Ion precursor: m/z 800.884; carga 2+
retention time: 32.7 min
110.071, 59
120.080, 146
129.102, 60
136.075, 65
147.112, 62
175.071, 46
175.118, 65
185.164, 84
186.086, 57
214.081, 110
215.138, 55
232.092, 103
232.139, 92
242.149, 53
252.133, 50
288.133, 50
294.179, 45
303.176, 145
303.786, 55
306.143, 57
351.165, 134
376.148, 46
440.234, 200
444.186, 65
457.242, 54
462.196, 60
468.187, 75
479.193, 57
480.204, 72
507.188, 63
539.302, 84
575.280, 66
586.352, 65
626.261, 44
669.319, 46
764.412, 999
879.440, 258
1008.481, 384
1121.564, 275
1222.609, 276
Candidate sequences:
* SSGFTLEDPQVHAGR: high, 99%
Modified residues: none; Molecular formula: C68H105N21O24; Cleavages seen: 12 of 14; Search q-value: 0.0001; Source protein: Heat shock protein HSP 90-alpha-like (LOC116301725, A0A6P8IJR4); Peptide ends: one end was not made by the enzyme; Residues the ladder does not order: P9-Q10
Annotation: 110.071 (imm. H); 120.080 (imm. F); 175.071 (b2); 175.118 (y1); 214.081 (b3-H2O); 215.138 (int(TL)); 232.092 (b3); 232.139 (y2); 288.133 (int(GFT-H2O)); 303.176 (y3); 306.143 (int(GFT)); 440.234 (y4); 462.196 (b5-H2O); 480.204 (b5); 539.302 (y5); 575.280 (b6-H2O); 764.412 (y7); 879.440 (y8); 1008.481 (y9); 1121.564 (y10); 1222.609 (y11)

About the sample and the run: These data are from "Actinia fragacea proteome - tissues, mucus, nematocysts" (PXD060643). This one is from Actinia fragacea. Recorded for this sample: extract: SDT buffer protein extract, trypsin digest. The digesting enzyme was trypsin. Instrument used: Q Exactive HF. Fragmentation used: HCD.